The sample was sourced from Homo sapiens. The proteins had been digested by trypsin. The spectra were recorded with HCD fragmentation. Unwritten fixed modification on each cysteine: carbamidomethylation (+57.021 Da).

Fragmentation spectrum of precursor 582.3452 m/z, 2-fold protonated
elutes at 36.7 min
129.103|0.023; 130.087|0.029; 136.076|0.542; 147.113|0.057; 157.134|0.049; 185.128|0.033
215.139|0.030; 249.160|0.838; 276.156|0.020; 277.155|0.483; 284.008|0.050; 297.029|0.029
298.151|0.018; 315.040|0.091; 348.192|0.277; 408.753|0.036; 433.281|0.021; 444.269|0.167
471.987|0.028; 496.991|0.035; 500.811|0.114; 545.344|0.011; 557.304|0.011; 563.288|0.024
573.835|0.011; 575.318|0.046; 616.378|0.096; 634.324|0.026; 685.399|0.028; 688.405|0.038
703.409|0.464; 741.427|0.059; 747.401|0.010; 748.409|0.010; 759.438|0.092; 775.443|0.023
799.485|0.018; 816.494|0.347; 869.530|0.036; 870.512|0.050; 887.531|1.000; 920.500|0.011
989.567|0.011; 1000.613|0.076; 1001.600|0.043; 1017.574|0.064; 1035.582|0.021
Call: YLALSARLEK (confidence 0.99)
Modified residues: none
Elemental formula: C53H90N14O15
Theoretical neutral mass: 1162.6710 Da
Precursor mass error: +4.2 ppm
Matched intensity: 86%
Cleavages seen: 9 of 9
Neutral mass: 1162.676 Da
Fragment matches: 129.103 is y1-H2O, 130.087 is y1-NH3, 136.076 is Y immonium, 147.113 is y1, 157.134 is int(LA-CO), 185.128 is int(LA), 249.160 is a2, 276.156 is y2, 277.155 is b2, 348.192 is b3, 408.753 is y7++, 444.269 is y8++, 500.811 is y9++, 545.344 is y4, 573.835 is precursor-NH3++, 616.378 is y5, 685.399 is y6-H2O, 703.409 is y6, 775.443 is b7, 816.494 is y7, 870.512 is b8-H2O, 887.531 is y8, 1000.613 is y9, 1017.574 is b9